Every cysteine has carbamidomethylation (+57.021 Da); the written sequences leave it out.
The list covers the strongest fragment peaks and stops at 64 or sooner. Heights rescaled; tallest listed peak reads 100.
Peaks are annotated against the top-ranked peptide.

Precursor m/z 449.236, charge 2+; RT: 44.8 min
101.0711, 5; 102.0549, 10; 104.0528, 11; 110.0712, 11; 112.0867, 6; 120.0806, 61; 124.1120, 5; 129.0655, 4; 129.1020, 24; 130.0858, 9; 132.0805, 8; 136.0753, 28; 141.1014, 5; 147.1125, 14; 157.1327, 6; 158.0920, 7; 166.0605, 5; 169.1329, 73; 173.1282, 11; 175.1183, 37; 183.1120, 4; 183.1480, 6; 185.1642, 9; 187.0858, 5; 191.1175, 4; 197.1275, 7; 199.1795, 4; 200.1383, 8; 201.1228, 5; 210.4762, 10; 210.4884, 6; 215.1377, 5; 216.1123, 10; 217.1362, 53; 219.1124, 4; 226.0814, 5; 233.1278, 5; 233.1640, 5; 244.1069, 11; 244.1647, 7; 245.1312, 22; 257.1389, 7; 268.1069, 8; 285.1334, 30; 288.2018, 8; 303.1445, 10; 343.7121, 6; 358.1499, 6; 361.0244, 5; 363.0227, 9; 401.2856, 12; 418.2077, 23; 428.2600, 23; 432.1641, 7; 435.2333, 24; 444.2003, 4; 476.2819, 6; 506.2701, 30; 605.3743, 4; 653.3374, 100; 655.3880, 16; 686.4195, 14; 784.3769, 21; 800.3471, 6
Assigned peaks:
y(1) +R: 175.1183
y(3) +PY: 435.2333
y(4) +A: 506.2701
y(5) +F: 653.3374
y(6) +M: 784.3769
b(2) +LM: 245.1312
y(1)-NH3: 158.0920
y(3)-NH3: 418.2077
a(2): 217.1362
internal FA-CO: 191.1175
internal FA: 219.1124
imm(M): 104.0528
imm(R-NH3): 112.0867
imm(F): 120.0806
imm(Y): 136.0753
Candidate sequences:
- LMFAPYR, probability 0.99
Modifications: none | Molecular formula: C43H64N10O9S | Calculated monoisotopic mass: 896.4578 Da | Bonds covered: 5 of 6 | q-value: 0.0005 | Protein: procollagen-proline 4-dioxygenase (LOC116299395, A0A6P8IE07) | Order taken from the database: P5-Y6

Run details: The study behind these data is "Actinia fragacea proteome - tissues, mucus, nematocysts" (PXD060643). The sample was obtained from Actinia fragacea. The sample was digested using trypsin. The data come from Q Exactive HF.